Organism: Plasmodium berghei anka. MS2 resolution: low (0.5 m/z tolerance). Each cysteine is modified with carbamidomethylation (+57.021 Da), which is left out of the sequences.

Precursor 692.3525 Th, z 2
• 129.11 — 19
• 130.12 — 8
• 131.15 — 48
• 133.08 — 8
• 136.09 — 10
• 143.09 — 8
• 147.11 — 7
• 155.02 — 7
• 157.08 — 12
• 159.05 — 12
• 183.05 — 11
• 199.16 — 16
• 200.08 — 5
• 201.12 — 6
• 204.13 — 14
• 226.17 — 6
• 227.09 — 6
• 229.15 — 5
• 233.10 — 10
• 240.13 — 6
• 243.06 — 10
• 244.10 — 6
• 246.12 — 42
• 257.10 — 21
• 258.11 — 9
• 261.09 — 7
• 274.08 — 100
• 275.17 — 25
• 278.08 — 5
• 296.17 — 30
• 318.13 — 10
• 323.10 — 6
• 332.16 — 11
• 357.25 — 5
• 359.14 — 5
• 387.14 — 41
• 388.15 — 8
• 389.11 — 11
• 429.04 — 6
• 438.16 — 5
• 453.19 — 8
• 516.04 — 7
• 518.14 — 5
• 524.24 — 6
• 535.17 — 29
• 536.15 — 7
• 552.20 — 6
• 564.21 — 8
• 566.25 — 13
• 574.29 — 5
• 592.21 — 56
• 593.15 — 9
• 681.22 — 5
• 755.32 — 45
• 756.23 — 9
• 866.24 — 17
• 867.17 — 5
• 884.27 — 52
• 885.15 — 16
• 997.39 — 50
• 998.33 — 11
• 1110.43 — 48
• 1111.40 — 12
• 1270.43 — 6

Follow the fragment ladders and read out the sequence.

The neutral mass calculated from the precursor m/z 692.3525 and charge 2+ is 1382.690 Da.

The y-ion series, read from the C-terminus, with a start of 19.018 (water plus a proton):
y1 147.11: +128.09 = K/Q
y2 204.13: +57.02 = G
y4 438.16: +234.03 = a mass that would fit A + Y, or F + S, or H + P, or M(+15.99) + S
y5 535.17: +97.01 = P
y6 592.21: +57.04 = G
y7 755.32: +163.11 = Y
y8 884.27: +128.95 = E
y9 997.39: +113.12 = L/I
y10 1110.43: +113.04 = L/I
y11 1270.43: +160.00 = C(+57.02)
From the last y ion up to MH+: 113.27 = L/I

b fragments, read from the N-terminus, starting with one proton (1.007):
b2 274.08: +273.07 = a mass that would fit C(+57.02) + L/I, or S + W
b3 387.14: +113.06 = L/I

Result: LCLLEYGP<234.03>G(K/Q), incomplete where a mass is shown. Read L as L or I.

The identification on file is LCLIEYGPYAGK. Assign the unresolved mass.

The gap of 234.03 is YA, calculated 234.100.
The whole peptide comes to 1382.690 Da, against 1382.690 measured.

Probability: 0.99
Peak assignments: 147.11 [y1], 204.13 [y2], 438.16 [y4], 535.17 [y5], 592.21 [y6], 755.32 [y7], 884.27 [y8], 997.39 [y9], 1110.43 [y10], 1270.43 [y11], 274.08 [b2], 387.14 [b3], 257.10 [y3-H2O], 518.14 [y5-NH3], 574.29 [y6-H2O], 866.24 [y8-H2O], 246.12 [a2], 359.14 [a3], 136.09 [Imm-Y], 388.15 [b3 iso1], 536.15 [y5 iso1], 593.15 [y6 iso1], 756.23 [y7 iso1], 867.17 [y8-H2O iso1], 885.15 [y8 iso1], 998.33 [y9 iso1], 1111.40 [y10 iso1]